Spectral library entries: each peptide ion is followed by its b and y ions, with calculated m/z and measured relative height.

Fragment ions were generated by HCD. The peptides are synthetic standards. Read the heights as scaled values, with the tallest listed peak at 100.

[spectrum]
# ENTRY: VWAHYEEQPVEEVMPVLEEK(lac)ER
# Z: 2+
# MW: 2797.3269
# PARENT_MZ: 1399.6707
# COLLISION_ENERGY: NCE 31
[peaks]
> 1755.883 / 100% (y14)
> 1043.458 / 96% (b8)
> 1071.568 / 88% (y8)
> 657.314 / 47% (b5)
> 494.251 / 40% (b4)
> 786.357 / 32% (b6)
> 915.400 / 26% (b7)
> 762.363 / 23% (y5)
> 633.320 / 18% (y4)
> 175.119 / 18% (y1)
> 1202.609 / 18% (y9)
> 875.447 / 16% (y6)
> 1727.773 / 14% (b14)
> 1430.720 / 13% (y11)
> 1559.762 / 12% (y12)
> 1239.579 / 12% (b10)
> 1883.942 / 12% (y15)
> 504.278 / 11% (y3)
> 1301.677 / 11% (y10)
> 1257.097 / 10% (y20^2)
> 1350.136 / 10% (y21^2)
> 1221.578 / 9% (y19^2)
> 1368.622 / 8% (b11)
> 286.155 / 8% (b2)
> 304.162 / 6% (y2)
> 1497.664 / 5% (b12)
> 1596.733 / 4% (b13)
> 878.445 / 4% (y14^2)
> 974.515 / 4% (y7)
> 1140.511 / 3% (b9)
> 1248.094 / 3% (b20^2)
> 1658.831 / 2% (y13)
> 1083.514 / 1% (b18^2)
> 1153.049 / 1% (y18^2)
> 1923.895 / 1% (b16)
> 357.192 / 1% (b3)
> 962.451 / 1% (b16^2)

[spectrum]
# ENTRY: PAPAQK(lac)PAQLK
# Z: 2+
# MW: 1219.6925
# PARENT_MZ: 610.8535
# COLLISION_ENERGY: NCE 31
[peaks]
> 526.809 / 100% (y9^2)
> 169.097 / 69% (b2)
> 556.345 / 54% (y5)
> 1052.610 / 31% (y9)
> 147.113 / 29% (y1)
> 756.461 / 24% (y6)
> 562.327 / 22% (y10^2)
> 955.557 / 17% (y8)
> 260.197 / 14% (y2)
> 478.282 / 13% (y8^2)
> 884.520 / 10% (y7)
> 465.246 / 8% (b5)
> 665.362 / 8% (b6)
> 266.150 / 6% (b3)
> 459.293 / 6% (y4)
> 337.187 / 4% (b4)
> 442.764 / 4% (y7^2)
> 833.452 / 4% (b8)
> 388.255 / 4% (y3)
> 333.184 / 3% (b6^2)
> 1123.647 / 2% (y10)
> 278.676 / 2% (y5^2)
> 381.711 / 1% (b7^2)
> 417.229 / 1% (b8^2)

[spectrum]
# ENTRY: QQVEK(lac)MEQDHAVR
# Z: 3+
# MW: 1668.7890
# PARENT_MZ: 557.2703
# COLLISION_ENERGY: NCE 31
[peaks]
> 175.119 / 100% (y1)
> 482.283 / 46% (y4)
> 493.230 / 38% (y8^2)
> 725.369 / 34% (y6)
> 985.452 / 30% (y8)
> 593.288 / 28% (y9^2)
> 854.411 / 28% (y7)
> 274.187 / 25% (y2)
> 707.343 / 22% (y11^2)
> 345.224 / 21% (y3)
> 597.310 / 20% (y5)
> 299.159 / 17% (y5^2)
> 343.179 / 16% (b5^2)
> 657.809 / 14% (y10^2)
> 241.645 / 12% (y4^2)
> 663.293 / 9% (b10^2)
> 1185.568 / 7% (y9)
> 771.372 / 7% (y12^2)
> 473.221 / 4% (b7^2)
> 427.709 / 2% (y7^2)
> 408.700 / 1% (b6^2)
> 816.392 / 1% (b6)
> 748.346 / 1% (b12^2)

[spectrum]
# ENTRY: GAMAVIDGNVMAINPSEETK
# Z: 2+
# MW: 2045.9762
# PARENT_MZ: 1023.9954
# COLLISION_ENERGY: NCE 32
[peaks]
> 331.143 / 100% (b4)
> 690.330 / 85% (y6)
> 804.373 / 75% (y7)
> 1119.535 / 71% (y10)
> 430.212 / 58% (b5)
> 988.495 / 50% (y9)
> 1504.695 / 40% (y14)
> 1389.668 / 32% (y13)
> 260.106 / 24% (b3)
> 543.296 / 24% (b6)
> 917.457 / 20% (y8)
> 1617.779 / 19% (y15)
> 1218.604 / 15% (y11)
> 715.344 / 12% (b8)
> 658.323 / 12% (b7)
> 928.456 / 11% (b10)
> 147.113 / 11% (y1)
> 995.485 / 8% (y19^2)
> 248.160 / 8% (y2)
> 1243.617 / 7% (b13)
> 1332.646 / 7% (y12)
> 593.278 / 7% (y5)
> 829.387 / 6% (b9)
> 129.066 / 5% (b2)
> 506.246 / 5% (y4)
> 695.338 / 4% (y13^2)
> 377.203 / 3% (y3)
> 1130.533 / 3% (b12)
> 752.851 / 2% (y14^2)
> 809.393 / 2% (y15^2)
> 1357.660 / 1% (b14)

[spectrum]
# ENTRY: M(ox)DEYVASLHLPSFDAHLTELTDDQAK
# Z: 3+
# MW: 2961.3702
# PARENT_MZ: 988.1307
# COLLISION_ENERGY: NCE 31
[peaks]
> 392.112 / 100% (b3)
> 1020.484 / 74% (y9)
> 1787.845 / 48% (y16)
> 263.070 / 47% (b2)
> 671.336 / 42% (y12^2)
> 461.235 / 38% (y4)
> 218.150 / 34% (y2)
> 147.113 / 34% (y1)
> 677.310 / 34% (y6)
> 555.176 / 32% (b4)
> 1133.568 / 28% (y10)
> 346.208 / 26% (y3)
> 919.437 / 24% (y8)
> 1022.478 / 24% (b18^2)
> 894.426 / 22% (y16^2)
> 576.262 / 21% (y5)
> 1019.497 / 20% (y18^2)
> 1350.661 / 20% (y24^2)
> 1155.074 / 20% (y21^2)
> 635.817 / 18% (y11^2)
> 654.244 / 17% (b5)
> 845.900 / 16% (y15^2)
> 1062.456 / 15% (b9)
> 1175.540 / 14% (b10)
> 1309.092 / 13% (b23^2)
> 790.394 / 12% (y7)
> 1692.757 / 12% (b15)
> 950.968 / 10% (y17^2)
> 1341.664 / 9% (y12)
> 802.384 / 8% (y14^2)
> 1119.556 / 8% (y20^2)
> 812.313 / 8% (b7)
> 1204.608 / 7% (y22^2)
> 1076.039 / 7% (y19^2)
> 460.222 / 6% (y8^2)
> 588.274 / 5% (b10^2)
> 1270.627 / 5% (y11)
> 728.849 / 5% (y13^2)
> 725.281 / 4% (b6)
> 1456.691 / 4% (y13)
> 1359.625 / 3% (b12)
> 1286.140 / 3% (y23^2)
> 567.288 / 1% (y10^2)
> 915.412 / 1% (b16^2)

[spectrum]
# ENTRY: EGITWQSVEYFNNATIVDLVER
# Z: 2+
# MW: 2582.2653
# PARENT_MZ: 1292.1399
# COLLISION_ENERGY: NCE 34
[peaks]
> 516.314 / 100% (y4)
> 1682.838 / 78% (y14)
> 1243.664 / 74% (y11)
> 1390.733 / 72% (y12)
> 1553.796 / 64% (y13)
> 175.119 / 54% (y1)
> 631.341 / 54% (y5)
> 1015.578 / 50% (y9)
> 1868.939 / 49% (y16)
> 843.493 / 49% (y7)
> 730.409 / 46% (y6)
> 1129.621 / 34% (y10)
> 403.230 / 33% (y3)
> 944.541 / 33% (y8)
> 304.162 / 29% (y2)
> 401.203 / 26% (b4)
> 187.071 / 23% (b2)
> 300.155 / 20% (b3)
> 715.341 / 20% (b6)
> 1781.907 / 19% (y15)

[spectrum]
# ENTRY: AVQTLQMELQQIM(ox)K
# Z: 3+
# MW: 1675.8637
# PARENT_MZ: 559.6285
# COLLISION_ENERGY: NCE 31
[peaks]
> 171.113 / 100% (b2)
> 147.113 / 65% (y1)
> 294.148 / 58% (y2)
> 776.433 / 54% (y6)
> 535.291 / 48% (y4)
> 905.476 / 44% (y7)
> 400.219 / 43% (b4)
> 407.232 / 43% (y3)
> 663.349 / 39% (y5)
> 1036.517 / 27% (y8)
> 641.362 / 27% (b6)
> 513.303 / 20% (b5)
> 299.171 / 18% (b3)
> 453.242 / 17% (y7^2)
> 772.402 / 15% (b7)
> 1164.575 / 10% (y9)
> 803.421 / 5% (y13^2)
> 388.720 / 4% (y6^2)
> 639.333 / 2% (y10^2)
> 901.445 / 1% (b8)
> 1277.659 / 1% (y10)

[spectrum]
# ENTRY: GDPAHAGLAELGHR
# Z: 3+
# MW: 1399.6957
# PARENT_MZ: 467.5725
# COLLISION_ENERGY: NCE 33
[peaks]
> 369.199 / 100% (y3)
> 482.283 / 77% (y4)
> 175.119 / 58% (y1)
> 611.326 / 46% (y5)
> 852.469 / 44% (y8)
> 923.506 / 39% (y9)
> 530.786 / 38% (y10^2)
> 682.363 / 37% (y6)
> 614.831 / 22% (y12^2)
> 173.056 / 20% (b2)
> 719.347 / 18% (b8)
> 790.384 / 17% (b9)
> 241.645 / 17% (y4^2)
> 312.178 / 15% (y2)
> 919.427 / 14% (b10)
> 606.263 / 10% (b7)
> 566.305 / 9% (y11^2)
> 549.242 / 8% (b6)
> 185.103 / 7% (y3^2)
> 795.447 / 7% (y7)
> 478.204 / 6% (b5)
> 156.593 / 5% (y2^2)
> 341.685 / 5% (y6^2)
> 462.257 / 4% (y9^2)
> 270.108 / 4% (b3)
> 1060.565 / 3% (y10)
> 426.738 / 2% (y8^2)

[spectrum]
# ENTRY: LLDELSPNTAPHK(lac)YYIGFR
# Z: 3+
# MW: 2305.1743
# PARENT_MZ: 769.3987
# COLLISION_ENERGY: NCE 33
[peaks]
> 227.175 / 100% (b2)
> 1252.647 / 53% (y9)
> 818.418 / 37% (y13^2)
> 818.420 / 37% (y6)
> 175.119 / 23% (y1)
> 626.827 / 18% (y9^2)
> 861.934 / 16% (y14^2)
> 1323.684 / 8% (y10)
> 342.202 / 8% (b3)
> 1155.595 / 8% (y8)
> 1018.536 / 8% (y7)
> 471.245 / 7% (b4)
> 712.870 / 7% (y11^2)
> 769.891 / 6% (y12^2)
> 1635.828 / 6% (y13)
> 983.504 / 6% (b9)
> 918.476 / 5% (y15^2)
> 379.209 / 5% (y3)
> 1538.775 / 5% (y12)
> 655.356 / 5% (y5)

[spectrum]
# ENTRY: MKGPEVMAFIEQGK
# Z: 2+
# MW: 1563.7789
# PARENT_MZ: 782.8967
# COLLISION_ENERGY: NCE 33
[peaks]
> 1104.558 / 100% (b10)
> 147.113 / 18% (y1)
> 1305.651 / 14% (y12)
> 923.466 / 11% (y8)
> 204.134 / 10% (y2)
> 332.193 / 9% (y3)
> 461.235 / 8% (y4)
> 1022.534 / 8% (y9)
> 260.143 / 6% (b2)
> 721.388 / 6% (y6)
> 792.425 / 5% (y7)
> 1248.629 / 4% (y11)
> 1151.577 / 4% (y10)

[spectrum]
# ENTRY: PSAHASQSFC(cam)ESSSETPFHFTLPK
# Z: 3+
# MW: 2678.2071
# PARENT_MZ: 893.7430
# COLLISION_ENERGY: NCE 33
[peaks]
> 244.166 / 100% (y2)
> 986.546 / 60% (y8)
> 147.113 / 45% (y1)
> 913.416 / 36% (b9)
> 493.777 / 24% (y8^2)
> 393.188 / 24% (b4)
> 464.225 / 24% (b5)
> 766.348 / 23% (b8)
> 1087.594 / 22% (y9)
> 679.316 / 21% (b7)
> 1303.668 / 16% (y11)
> 1477.732 / 16% (y13)
> 605.366 / 15% (y5)
> 551.257 / 15% (b6)
> 1202.490 / 15% (b11)
> 601.748 / 12% (b11^2)
> 742.425 / 9% (y6)
> 732.296 / 9% (b14^2)
> 185.092 / 8% (b2)

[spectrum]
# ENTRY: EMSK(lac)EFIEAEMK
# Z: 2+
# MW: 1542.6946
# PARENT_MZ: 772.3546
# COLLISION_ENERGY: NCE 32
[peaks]
> 867.428 / 100% (y7)
> 607.276 / 89% (y5)
> 996.471 / 89% (y8)
> 478.233 / 70% (y4)
> 278.153 / 70% (y2)
> 720.360 / 62% (y6)
> 147.113 / 60% (y1)
> 407.196 / 32% (y3)
> 1196.587 / 24% (y9)
> 598.797 / 20% (y9^2)
> 261.090 / 20% (b2)
> 1283.619 / 20% (y10)
> 824.349 / 7% (b6)
> 569.260 / 7% (b9^2)
> 548.238 / 7% (b4)
> 1137.513 / 5% (b9)
> 642.313 / 2% (y10^2)

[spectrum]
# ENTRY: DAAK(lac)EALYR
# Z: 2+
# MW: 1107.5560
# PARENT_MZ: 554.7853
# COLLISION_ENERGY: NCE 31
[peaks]
> 651.346 / 100% (y5)
> 187.071 / 44% (b2)
> 522.303 / 41% (y4)
> 175.119 / 32% (y1)
> 851.462 / 31% (y6)
> 922.499 / 28% (y7)
> 338.182 / 17% (y2)
> 934.452 / 14% (b8)
> 426.235 / 14% (y6^2)
> 258.108 / 11% (b3)
> 451.266 / 10% (y3)
> 461.753 / 7% (y7^2)
> 458.225 / 6% (b4)
> 587.267 / 4% (b5)
> 326.177 / 2% (y5^2)
> 658.304 / 1% (b6)
> 467.729 / 1% (b8^2)
> 771.388 / 1% (b7)